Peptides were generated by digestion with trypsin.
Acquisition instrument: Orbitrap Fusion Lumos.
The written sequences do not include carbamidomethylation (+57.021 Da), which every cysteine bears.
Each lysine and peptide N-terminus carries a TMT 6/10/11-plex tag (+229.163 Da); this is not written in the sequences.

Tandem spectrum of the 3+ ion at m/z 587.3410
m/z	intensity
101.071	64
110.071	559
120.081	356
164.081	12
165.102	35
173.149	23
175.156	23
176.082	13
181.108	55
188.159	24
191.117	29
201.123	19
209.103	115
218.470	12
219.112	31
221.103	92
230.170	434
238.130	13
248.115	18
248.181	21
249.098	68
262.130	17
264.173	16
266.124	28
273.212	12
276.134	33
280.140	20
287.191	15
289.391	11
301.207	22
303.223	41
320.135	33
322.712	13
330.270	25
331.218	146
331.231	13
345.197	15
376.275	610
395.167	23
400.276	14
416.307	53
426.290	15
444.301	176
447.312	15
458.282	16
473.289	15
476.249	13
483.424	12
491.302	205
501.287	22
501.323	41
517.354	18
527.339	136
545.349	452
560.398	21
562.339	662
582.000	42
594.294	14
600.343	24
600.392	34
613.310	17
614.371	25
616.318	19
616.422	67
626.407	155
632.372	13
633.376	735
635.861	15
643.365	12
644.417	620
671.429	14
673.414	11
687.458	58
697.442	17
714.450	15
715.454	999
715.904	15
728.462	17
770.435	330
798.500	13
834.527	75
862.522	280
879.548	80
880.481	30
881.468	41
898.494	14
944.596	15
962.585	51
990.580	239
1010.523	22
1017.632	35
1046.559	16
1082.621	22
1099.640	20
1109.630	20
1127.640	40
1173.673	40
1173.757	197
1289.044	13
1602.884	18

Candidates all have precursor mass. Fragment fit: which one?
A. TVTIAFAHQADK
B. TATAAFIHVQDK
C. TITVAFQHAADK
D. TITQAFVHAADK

Answer: C (TITVAFQHAADK). The b and y ions that match come to 8 for A, 3 for B, 14 for C and 11 for D.

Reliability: very high
Peak identities: imm. Q at 101.071; imm. H at 110.071; imm. F at 120.081; HA-CO internal at 181.108; AF-CO internal at 191.117; TV internal at 201.123; HA internal at 209.103; AF internal at 219.112; intact tag at 230.170; QH-CO internal at 238.130; QH internal at 266.124; FQ internal at 276.134; HAA internal at 280.140; a1 at 303.223; b1 at 331.218; y1 at 376.275; HAAD internal at 395.167; a2 at 416.307; b2-H2O at 426.290; b2 at 444.301; y2-H2O at 473.289; y2 at 491.302; a3 at 517.354; b3-H2O at 527.339; b3 at 545.349; y3 at 562.339; a4 at 616.422; b4-H2O at 626.407; y4 at 633.376; b4 at 644.417; a5 at 687.458; b5-H2O at 697.442; b5 at 715.454; y5 at 770.435; a6 at 834.527; b6 at 862.522; y6-H2O at 880.481; y6-NH3 at 881.468; y6 at 898.494; a7 at 962.585; b7 at 990.580; a8 at 1099.640; b8-H2O at 1109.630; b8 at 1127.640